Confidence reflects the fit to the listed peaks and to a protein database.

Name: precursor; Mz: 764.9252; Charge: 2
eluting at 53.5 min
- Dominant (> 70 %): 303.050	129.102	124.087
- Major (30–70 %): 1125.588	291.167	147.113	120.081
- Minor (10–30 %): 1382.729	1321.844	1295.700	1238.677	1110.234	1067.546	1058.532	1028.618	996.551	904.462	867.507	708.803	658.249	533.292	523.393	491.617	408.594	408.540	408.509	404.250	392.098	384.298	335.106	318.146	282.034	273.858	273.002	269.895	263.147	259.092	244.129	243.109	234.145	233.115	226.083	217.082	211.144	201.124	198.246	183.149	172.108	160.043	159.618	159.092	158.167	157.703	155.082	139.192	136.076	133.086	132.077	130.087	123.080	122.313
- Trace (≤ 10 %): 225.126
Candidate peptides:
* NQLLRIEEELGSK (0.99)
Chemical formula: C65H113N19O23
Monoisotopic mass: 1527.8257 Da
Matched intensity: 36%
Backbone bonds with an ion: 8 of 12
Taxon: Homo sapiens
Residues whose order the peaks leave open: N1-Q2, L3-R5, I6-E7
Marked peaks: y1-H2O (129.10); b9 (1125.59); y3 (291.17); y1 (147.11); b11 (1295.70); b2 (243.11); y1-NH3 (130.09); b10 (1238.68); y2 (234.15); b12 (1382.73); b7 (867.51); y4 (404.25); y8 (904.46); b2-NH3 (226.08); b8 (996.55); y5 (533.29)

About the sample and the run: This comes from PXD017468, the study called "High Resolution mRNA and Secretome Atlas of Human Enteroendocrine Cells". The origin of the sample is Homo sapiens. Experimental condition: material: organoid conditioned medium; treatment: forskolin; dose: 10 µM; time: 24 h secretion after 5 days differentiation; extract: 10 kDa filtrate, endogenous peptides. Enzyme used for proteolysis: trypsin. Instrument: Q Exactive HF, HCD.